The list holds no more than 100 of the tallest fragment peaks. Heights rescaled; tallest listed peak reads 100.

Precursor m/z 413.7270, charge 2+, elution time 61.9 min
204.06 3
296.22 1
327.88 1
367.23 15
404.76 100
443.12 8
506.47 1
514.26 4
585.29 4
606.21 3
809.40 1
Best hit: QIAFYGK 0.99
Matched intensity: 97%
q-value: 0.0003
Observed mass: 825.439 Da
Stretches of unproven order: Q1-I2, G6-K7
Fragment assignments: 204.06 [y2], 296.22 [b3-NH3], 367.23 [y3], 404.76 [precursor-H2O^2], 443.12 [b4-NH3], 514.26 [y4], 585.29 [y5], 606.21 [b5-NH3]

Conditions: Protease: trypsin. How were the spectra acquired? On LTQ Orbitrap, using CID. MS2 resolution: low (0.5 m/z tolerance).